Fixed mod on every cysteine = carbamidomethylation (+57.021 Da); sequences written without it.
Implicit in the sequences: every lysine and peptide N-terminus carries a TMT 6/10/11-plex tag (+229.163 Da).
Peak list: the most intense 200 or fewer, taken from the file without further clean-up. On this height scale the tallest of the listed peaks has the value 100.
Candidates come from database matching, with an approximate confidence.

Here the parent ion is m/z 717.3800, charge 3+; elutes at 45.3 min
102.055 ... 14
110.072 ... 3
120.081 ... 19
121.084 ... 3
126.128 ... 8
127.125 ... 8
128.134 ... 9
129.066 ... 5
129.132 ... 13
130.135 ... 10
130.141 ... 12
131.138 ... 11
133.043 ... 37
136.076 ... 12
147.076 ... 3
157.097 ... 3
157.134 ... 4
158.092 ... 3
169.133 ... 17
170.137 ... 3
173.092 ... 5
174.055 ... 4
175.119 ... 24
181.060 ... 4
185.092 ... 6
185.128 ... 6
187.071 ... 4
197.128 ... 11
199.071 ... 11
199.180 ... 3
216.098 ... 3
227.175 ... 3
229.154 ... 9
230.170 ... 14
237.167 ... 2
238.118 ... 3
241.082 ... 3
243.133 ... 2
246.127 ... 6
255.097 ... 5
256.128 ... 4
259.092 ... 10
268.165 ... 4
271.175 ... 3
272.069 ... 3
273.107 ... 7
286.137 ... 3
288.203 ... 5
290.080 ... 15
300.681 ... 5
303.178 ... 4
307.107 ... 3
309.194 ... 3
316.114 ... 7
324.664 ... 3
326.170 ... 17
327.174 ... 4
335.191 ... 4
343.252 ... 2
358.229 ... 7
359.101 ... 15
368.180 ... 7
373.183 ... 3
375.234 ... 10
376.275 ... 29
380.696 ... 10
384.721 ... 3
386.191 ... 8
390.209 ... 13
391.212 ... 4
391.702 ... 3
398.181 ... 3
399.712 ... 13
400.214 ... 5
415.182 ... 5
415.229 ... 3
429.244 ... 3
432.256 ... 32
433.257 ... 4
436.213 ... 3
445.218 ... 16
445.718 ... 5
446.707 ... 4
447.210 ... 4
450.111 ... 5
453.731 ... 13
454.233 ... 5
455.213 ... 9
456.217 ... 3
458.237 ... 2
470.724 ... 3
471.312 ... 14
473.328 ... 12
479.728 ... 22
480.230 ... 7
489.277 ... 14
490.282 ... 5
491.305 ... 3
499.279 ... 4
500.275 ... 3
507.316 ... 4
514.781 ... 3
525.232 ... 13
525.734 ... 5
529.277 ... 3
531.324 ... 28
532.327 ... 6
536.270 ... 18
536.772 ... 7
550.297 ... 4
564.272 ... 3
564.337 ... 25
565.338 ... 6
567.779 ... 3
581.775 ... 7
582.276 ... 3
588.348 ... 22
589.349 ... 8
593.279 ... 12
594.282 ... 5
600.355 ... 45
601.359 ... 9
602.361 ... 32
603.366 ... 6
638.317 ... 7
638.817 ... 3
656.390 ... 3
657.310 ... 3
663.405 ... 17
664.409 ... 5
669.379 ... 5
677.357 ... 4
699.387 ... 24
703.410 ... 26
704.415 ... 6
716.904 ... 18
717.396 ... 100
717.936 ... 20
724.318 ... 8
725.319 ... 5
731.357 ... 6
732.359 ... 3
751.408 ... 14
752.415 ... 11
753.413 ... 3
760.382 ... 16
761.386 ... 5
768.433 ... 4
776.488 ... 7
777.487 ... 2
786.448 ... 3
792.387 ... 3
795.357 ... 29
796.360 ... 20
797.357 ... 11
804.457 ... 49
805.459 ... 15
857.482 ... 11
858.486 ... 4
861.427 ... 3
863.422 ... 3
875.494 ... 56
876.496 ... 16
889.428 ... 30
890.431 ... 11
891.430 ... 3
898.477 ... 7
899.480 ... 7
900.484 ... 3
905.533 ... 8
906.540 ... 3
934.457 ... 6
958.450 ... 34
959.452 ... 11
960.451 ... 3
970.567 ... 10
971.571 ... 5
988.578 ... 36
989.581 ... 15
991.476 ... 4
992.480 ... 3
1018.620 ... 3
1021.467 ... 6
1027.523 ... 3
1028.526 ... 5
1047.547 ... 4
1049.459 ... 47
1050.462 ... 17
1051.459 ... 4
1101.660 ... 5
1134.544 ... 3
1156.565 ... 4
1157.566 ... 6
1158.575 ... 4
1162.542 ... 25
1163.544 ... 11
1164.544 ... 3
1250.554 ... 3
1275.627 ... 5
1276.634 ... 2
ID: QLECECILATTAVGSLR
How sure: 99%
Alternatives: none
Mods: only the fixed ones
Theoretical neutral mass: 2149.1074 Da
Precursor mass error: +5.0 ppm
Backbone bonds with an ion: 16 of 16
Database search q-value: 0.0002
Measured neutral mass: 2149.118 Da
Stretches of unproven order: none
Fragment matches: [(102.055, "imm. E"), (126.128, "reporter"), (127.125, "reporter"), (128.134, "reporter"), (129.132, "reporter"), (130.135, "reporter"), (130.141, "reporter"), (131.138, "reporter"), (133.043, "imm. C(cam)"), (158.092, "y1-NH3"), (175.119, "y1"), (230.170, "whole tag"), (271.175, "y2-NH3"), (288.203, "y2"), (358.229, "b1"), (375.234, "y3"), (415.229, "y4-NH3"), (429.244, "y9-H2O^2+"), (432.256, "y4"), (433.257, "y4 iso1"), (450.111, "CEC internal"), (471.312, "b2"), (531.324, "y5"), (532.327, "y5 iso1"), (600.355, "b3"), (601.359, "b3 iso1"), (602.361, "y6"), (603.366, "y6 iso1"), (703.410, "y7"), (704.415, "y7 iso1"), (760.382, "b4"), (761.386, "b4 iso1"), (786.448, "y8-H2O"), (804.457, "y8"), (805.459, "y8 iso1"), (857.482, "y9-H2O"), (858.486, "y9-H2O iso1"), (861.427, "a5"), (875.494, "y9"), (876.496, "y9 iso1"), (889.428, "b5"), (890.431, "b5 iso1"), (891.430, "b5 iso2"), (970.567, "y10-H2O"), (971.571, "y10-H2O iso1"), (988.578, "y10"), (989.581, "y10 iso1"), (1021.467, "a6"), (1049.459, "b6"), (1050.462, "b6 iso1"), (1051.459, "b6 iso2"), (1101.660, "y11"), (1134.544, "a7"), (1162.542, "b7"), (1163.544, "b7 iso1"), (1164.544, "b7 iso2"), (1275.627, "b8"), (1276.634, "b8 iso1")]

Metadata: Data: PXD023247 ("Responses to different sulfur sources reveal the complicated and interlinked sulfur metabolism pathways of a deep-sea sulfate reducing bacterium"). Organism(s): Oceanidesulfovibrio marinus. The sample: run type: fraction series; strain: CS1; material: cells. Digest: trypsin. Fragmentation was carried out by HCD, with Q Exactive Plus as the instrument.